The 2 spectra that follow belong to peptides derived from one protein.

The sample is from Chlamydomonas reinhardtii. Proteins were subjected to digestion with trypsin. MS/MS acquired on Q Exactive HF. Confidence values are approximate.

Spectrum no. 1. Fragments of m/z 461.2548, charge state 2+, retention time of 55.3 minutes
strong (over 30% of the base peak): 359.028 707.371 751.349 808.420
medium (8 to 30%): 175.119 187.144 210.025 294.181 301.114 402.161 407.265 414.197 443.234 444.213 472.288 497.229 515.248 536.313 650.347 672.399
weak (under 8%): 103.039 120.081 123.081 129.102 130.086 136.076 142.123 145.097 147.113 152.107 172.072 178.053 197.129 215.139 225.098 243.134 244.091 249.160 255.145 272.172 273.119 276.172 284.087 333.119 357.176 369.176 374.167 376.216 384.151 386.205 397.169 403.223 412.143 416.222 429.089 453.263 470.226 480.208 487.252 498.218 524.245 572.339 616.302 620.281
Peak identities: y1 +K (147.113), y2 +F (294.181), y3 +L (407.265), y4 +E (536.313), y5 +N (650.347), y6 +G (707.371), y7 +T (808.420), b2 +LT (215.139), b4 +GN (386.205), b5 +E (515.248), y1-H2O (129.102), y1-NH3 (130.086), y2-H2O (276.172), b2-H2O (197.129), b4-NH3 (369.176), b5-H2O (497.229), b5-NH3 (498.218), a2 (187.144), a5 (487.252), internal-GN (172.072), internal-EL (243.134), internal-NE (244.091), internal-TGN (273.119), internal-GNE (301.114), internal-NEL (357.176), internal-TGNE (402.161), internal-GNEL (414.197), immonium F (120.081)
Match: LTGNELFK
Confidence in the match: secure
Other possibilities: nothing close

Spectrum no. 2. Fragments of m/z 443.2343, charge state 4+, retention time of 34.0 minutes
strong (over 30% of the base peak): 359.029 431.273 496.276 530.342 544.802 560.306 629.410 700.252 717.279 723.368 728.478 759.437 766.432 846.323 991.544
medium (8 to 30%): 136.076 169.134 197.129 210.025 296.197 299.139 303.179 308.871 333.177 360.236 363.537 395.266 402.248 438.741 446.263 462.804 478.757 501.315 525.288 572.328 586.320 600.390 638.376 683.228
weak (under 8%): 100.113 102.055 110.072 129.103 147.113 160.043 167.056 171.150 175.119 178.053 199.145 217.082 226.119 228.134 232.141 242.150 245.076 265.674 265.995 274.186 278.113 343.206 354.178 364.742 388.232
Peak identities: y1 +K (147.113), y3 +GR (360.236), y4 +A (431.273), y5 +V (530.342), y5++ (265.674), y6 +V (629.410), y7 +V (728.478), y7++ (364.742), y9++ +PV (462.804), y9+++ (308.871), b6 (717.279), b7 +E (846.323), y1-H2O (129.103), y3-NH3 (343.206), b6-NH3 (700.252), internal-VAG (228.134), internal-PVV (296.197), internal-PVVV (395.266), immonium E (102.055)
Match: NDRDTDEPVVVVAGRK
Confidence in the match: secure
Other possibilities: nothing close

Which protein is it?
peptidylprolyl isomerase (CHLRE_02g092250v5, A0A2K3E1B6).

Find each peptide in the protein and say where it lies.
NDRDTDEPVVVVAGRK (110-125), LTGNELFK (212-219).

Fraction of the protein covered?
24 of its 499 residues (5%).